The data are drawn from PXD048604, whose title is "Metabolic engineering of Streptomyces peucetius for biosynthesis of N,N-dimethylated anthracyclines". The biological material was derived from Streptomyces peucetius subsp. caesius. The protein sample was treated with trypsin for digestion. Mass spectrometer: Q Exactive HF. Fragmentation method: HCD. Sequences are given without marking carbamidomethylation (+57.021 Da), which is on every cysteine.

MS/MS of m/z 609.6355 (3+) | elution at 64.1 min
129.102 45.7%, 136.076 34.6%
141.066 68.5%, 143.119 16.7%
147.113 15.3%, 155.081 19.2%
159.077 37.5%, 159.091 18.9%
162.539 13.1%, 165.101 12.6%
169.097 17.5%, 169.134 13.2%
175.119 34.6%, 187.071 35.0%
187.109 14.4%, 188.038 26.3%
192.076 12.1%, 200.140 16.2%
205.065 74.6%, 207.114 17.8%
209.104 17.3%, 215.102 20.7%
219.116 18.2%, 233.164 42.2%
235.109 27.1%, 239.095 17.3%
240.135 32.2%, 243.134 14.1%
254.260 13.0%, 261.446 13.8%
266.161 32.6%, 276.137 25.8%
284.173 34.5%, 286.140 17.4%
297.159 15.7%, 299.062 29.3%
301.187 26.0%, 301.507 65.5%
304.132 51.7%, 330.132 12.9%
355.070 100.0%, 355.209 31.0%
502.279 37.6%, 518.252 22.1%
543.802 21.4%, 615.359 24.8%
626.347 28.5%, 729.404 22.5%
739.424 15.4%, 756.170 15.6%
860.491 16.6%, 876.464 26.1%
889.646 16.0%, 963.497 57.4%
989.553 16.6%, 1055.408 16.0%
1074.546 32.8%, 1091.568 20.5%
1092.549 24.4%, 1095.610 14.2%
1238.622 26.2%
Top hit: ADVGM[Oxidation]VFQSFNLFAHK (near certain)
Modifications: oxidation on M5
Explained intensity: 33%
Measured neutral mass: 1825.885 Da
Peak assignments: y1-H2O (129.10), y1 (147.11), a2 (159.08), b2 (187.07), y2-H2O (266.16), y2 (284.17), b3 (286.14), int VGM[Oxidation] (304.13), y3 (355.21), y4 (502.28), y5 (615.36), y6 (729.40), y7 (876.46), y8 (963.50), y9-NH3 (1074.55), y9 (1091.57), y10 (1238.62)